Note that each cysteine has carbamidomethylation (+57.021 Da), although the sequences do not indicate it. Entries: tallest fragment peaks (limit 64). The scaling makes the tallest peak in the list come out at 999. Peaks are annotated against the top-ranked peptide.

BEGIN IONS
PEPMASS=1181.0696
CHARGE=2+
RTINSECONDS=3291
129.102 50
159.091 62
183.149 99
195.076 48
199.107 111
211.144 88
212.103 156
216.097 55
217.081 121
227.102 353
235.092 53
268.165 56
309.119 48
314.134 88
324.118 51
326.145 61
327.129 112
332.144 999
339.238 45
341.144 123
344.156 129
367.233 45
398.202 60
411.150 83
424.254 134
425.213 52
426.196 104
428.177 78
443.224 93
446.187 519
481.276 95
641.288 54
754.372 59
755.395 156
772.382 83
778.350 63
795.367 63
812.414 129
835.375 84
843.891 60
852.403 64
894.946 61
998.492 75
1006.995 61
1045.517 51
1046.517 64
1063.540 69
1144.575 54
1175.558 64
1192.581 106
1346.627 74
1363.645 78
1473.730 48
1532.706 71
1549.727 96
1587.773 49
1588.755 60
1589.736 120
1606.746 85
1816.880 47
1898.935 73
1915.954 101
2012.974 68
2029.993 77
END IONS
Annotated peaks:
y2 +ES 235.092
y3 +P 332.144
y4 +N 446.187
y7 +PLV 755.395
y8 +G 812.414
y9 +W 998.492
b2 +QS 216.097
b3 +Q 344.156
b4 +V 443.224
b7 +SEL 772.382
b9 +KY 1063.540
b10 +E 1192.581
b12 +GN 1363.645
b13 +W 1549.727
b14 +G 1606.746
b15^2 +P 852.403
b16 +L 1816.880
b17 +V 1915.954
b18 +N 2029.993
y2-H2O 217.081
y3-H2O 314.134
y4-H2O 428.177
b3-H2O 326.145
b3-NH3 327.129
b4-H2O 425.213
b4-NH3 426.196
b6-H2O 641.288
b7-H2O 754.372
b9-NH3 1046.517
b10-NH3 1175.558
b12-NH3 1346.627
b13-NH3 1532.706
b14-NH3^2 795.367
b15-NH3^2 843.891
b17-NH3 1898.935
b18-NH3 2012.974
b18-NH3^2 1006.995
int. PL-CO 183.149
int. PE-CO 199.107
int. PL 211.144
int. NP 212.103
int. PE 227.102
int. GPL 268.165
int. NPE 341.144
int. GPLV 367.233
int. PLVN 424.254
imm. W 159.091
Proposed sequence: QSQVSELKYEGNWGPLVNPES
Match confidence: confident
Molecular formula: C104H157N27O36
Calculated mass: 2360.1285 Da
Backbone bonds with an ion: 14 of 20
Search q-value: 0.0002
Protein match: Glycinin G4 (GY4, P02858)
Residues: 533-553
Species: Glycine max
Measured neutral mass: 2360.125 Da
Residues whose order the peaks leave open: Q1-S2, S5-L7, K8-Y9, G11-N12, E20-S21

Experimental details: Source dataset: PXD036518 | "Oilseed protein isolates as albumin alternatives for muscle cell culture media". The study tests bulk oilseed protein isolates from rapeseed, cottonseed and soybean as cheap replacements for recombinant albumin in serum-free media for bovine muscle stem cells. The isolates were characterized by shotgun proteomics to relate their protein composition to their function in culture. The proteins had been digested by trypsin. Recorded with HCD fragmentation (instrument: Orbitrap Exploris 480).